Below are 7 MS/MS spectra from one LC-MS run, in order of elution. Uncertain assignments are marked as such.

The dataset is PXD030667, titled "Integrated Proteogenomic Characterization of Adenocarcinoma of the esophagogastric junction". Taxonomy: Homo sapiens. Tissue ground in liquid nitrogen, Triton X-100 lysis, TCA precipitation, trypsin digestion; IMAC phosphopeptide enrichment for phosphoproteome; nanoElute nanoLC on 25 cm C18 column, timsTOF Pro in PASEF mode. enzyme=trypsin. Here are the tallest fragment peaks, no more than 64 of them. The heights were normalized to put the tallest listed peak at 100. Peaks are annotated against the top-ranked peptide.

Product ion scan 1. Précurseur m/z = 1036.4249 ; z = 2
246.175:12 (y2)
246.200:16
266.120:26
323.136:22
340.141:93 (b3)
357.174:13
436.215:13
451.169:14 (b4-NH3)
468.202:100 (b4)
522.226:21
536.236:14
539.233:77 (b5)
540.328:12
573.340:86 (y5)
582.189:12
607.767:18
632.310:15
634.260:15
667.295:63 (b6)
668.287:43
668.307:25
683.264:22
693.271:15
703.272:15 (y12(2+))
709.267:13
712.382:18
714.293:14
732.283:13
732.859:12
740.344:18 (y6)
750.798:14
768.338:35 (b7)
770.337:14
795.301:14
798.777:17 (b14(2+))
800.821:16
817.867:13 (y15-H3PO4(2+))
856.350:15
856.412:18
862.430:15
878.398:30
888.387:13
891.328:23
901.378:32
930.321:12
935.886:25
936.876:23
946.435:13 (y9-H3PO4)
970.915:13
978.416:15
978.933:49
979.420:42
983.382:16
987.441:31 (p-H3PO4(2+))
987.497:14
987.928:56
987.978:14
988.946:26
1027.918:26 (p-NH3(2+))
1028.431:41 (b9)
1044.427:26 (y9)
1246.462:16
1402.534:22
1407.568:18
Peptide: AMHQAQTMEGC[Carbamidomethyl]SS[Phospho]PMVVK 0.85; or AMHQAQTMEGC[Carbamidomethyl]S[Phospho]SPMVVK 0.15
Positional isomers that this scan does not fully resolve.
Theoretical neutral mass: 2070.8396 Da
Protein's organism: Homo sapiens
Observed mass: 2070.835 Da

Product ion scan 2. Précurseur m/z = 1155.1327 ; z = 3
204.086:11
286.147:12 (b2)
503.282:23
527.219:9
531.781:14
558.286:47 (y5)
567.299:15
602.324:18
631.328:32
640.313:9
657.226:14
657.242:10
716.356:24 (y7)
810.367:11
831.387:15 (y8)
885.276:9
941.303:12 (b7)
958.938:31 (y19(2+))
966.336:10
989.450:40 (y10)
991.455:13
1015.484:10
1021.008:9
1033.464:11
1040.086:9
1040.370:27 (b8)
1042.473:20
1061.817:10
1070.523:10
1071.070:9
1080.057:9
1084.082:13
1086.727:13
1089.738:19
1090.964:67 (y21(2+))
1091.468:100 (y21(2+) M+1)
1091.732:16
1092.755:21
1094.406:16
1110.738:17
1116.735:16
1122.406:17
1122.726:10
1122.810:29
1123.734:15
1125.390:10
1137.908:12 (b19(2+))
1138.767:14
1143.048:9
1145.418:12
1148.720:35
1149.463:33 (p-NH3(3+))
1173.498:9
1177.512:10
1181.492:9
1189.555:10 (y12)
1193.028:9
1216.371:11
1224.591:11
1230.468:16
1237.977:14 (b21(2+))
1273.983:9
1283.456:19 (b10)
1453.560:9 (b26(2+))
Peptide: REES[Phospho]PM[Oxidation]DVDQPS[Phospho]PSAQDTQSIASDGTPQGEK 0.80; or REES[Phospho]PM[Oxidation]DVDQPSPS[Phospho]AQDTQSIASDGTPQGEK 0.05
Positional isomers that this scan does not fully resolve.
Protein's organism: Homo sapiens
Observed mass: 3462.376 Da

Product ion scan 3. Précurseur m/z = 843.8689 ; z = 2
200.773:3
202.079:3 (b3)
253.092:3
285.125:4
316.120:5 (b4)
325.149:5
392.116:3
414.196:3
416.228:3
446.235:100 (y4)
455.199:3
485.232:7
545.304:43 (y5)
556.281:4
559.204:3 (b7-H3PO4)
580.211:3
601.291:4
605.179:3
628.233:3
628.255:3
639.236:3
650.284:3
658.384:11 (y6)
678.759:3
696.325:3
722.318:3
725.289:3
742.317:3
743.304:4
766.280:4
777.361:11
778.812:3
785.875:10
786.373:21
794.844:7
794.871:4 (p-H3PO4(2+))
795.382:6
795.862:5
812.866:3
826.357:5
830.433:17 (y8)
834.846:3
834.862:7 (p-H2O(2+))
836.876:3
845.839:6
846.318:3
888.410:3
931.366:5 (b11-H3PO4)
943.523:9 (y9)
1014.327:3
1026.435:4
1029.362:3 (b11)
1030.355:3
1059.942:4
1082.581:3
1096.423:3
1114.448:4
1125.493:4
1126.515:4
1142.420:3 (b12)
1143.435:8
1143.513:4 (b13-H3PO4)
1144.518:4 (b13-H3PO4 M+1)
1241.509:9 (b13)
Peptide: SGGNSS[Phospho]SSLGDIVPSSR 0.30; or SGGNS[Phospho]SSSLGDIVPSSR 0.25; or SGGNSSS[Phospho]SLGDIVPSSR 0.25; or SGGNSSSS[Phospho]LGDIVPSSR 0.15
Positional isomers that this scan does not fully resolve.
Protein's organism: Homo sapiens
Observed mass: 1685.723 Da

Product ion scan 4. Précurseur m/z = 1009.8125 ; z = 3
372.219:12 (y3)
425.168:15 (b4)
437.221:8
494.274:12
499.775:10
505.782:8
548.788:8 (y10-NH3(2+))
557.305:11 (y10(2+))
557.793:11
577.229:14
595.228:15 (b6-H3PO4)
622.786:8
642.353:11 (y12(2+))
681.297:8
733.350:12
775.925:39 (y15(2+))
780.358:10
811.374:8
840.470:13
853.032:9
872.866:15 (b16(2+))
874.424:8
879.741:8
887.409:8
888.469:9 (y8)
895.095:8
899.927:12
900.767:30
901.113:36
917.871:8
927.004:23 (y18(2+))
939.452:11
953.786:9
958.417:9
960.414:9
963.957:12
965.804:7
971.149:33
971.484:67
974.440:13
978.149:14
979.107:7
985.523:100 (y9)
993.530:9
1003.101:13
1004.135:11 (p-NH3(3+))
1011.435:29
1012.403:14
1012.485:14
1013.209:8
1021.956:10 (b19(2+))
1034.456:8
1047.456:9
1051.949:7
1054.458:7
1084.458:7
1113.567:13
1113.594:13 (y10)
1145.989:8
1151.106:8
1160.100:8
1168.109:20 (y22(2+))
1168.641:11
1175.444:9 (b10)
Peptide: [Gln->pyro-Glu]-QTDPST[Phospho]PQQESSKPLGGIQPSSQTIQPK 0.40; or [Gln->pyro-Glu]-QTDPS[Phospho]TPQQESSKPLGGIQPSSQTIQPK 0.40; or [Gln->pyro-Glu]-QT[Phospho]DPSTPQQESSKPLGGIQPSSQTIQPK 0.05
Positional isomers that this scan does not fully resolve.
Protein's organism: Homo sapiens
Observed mass: 3026.416 Da

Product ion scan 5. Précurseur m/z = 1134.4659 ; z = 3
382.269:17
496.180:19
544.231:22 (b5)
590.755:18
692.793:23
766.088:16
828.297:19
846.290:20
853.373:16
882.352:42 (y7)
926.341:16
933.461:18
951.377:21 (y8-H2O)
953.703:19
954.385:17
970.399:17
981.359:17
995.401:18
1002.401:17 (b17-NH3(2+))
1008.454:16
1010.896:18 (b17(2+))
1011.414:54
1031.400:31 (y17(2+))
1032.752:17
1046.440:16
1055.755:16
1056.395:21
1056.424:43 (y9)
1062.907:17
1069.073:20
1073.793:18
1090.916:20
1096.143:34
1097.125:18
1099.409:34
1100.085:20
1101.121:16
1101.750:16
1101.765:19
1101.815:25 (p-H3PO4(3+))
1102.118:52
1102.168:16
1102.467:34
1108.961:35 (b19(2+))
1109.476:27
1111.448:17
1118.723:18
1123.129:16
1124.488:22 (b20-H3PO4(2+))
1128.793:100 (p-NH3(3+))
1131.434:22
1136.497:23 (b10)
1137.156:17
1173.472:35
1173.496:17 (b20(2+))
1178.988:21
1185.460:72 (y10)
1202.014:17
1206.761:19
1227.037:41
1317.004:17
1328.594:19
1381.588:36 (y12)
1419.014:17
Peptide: VSNQDSKS[Phospho]PLGFYC[Carbamidomethyl]DQNPVESSMC[Carbamidomethyl]QSNSR 0.65; or VSNQDS[Phospho]KSPLGFYC[Carbamidomethyl]DQNPVESSMC[Carbamidomethyl]QSNSR 0.15; or VS[Phospho]NQDSKSPLGFYC[Carbamidomethyl]DQNPVESSMC[Carbamidomethyl]QSNSR 0.05
Positional isomers that this scan does not fully resolve.
Protein's organism: Homo sapiens
Observed mass: 3400.376 Da

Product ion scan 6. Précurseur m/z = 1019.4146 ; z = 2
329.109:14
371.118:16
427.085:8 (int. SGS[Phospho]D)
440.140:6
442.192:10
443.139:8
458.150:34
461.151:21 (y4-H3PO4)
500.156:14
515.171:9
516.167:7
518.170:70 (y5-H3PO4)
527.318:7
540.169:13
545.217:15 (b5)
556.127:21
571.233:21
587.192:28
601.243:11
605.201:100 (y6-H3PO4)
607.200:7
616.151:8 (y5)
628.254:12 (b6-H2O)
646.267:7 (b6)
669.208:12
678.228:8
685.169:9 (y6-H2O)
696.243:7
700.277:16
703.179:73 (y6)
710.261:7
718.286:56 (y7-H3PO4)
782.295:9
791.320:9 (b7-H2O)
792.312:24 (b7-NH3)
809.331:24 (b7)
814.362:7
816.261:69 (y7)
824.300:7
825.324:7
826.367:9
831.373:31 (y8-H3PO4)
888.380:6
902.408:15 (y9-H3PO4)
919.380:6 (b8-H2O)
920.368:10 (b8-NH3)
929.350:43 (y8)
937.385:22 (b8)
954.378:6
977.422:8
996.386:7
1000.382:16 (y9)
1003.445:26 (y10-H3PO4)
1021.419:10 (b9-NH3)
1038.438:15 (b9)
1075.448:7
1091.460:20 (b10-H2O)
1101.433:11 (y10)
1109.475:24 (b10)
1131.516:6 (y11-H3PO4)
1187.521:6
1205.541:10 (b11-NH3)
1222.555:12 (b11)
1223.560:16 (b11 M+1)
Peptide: LNSDDTYQTALLSGS[Phospho]DEE 0.98
Theoretical neutral mass: 2036.8100 Da
Protein's organism: Homo sapiens
Observed mass: 2036.815 Da

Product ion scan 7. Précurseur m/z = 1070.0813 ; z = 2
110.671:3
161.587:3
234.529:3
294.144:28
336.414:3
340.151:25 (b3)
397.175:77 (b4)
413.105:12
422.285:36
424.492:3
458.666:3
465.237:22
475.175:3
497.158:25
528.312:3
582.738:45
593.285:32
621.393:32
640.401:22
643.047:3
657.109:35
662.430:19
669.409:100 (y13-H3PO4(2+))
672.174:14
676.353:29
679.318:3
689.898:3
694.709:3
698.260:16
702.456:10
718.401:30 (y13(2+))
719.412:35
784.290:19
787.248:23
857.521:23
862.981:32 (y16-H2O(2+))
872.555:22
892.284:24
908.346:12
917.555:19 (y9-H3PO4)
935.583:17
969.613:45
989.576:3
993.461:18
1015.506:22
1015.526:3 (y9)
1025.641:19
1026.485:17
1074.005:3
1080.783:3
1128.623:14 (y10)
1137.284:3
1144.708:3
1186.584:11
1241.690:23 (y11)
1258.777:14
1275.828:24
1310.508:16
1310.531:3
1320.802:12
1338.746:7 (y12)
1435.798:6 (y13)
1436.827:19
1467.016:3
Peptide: [Gln->pyro-Glu]-QEVGPPLPPLLAPLIAT[Phospho]PPR 0.90
Theoretical neutral mass: 2138.1541 Da
Protein's organism: Homo sapiens
Observed mass: 2138.148 Da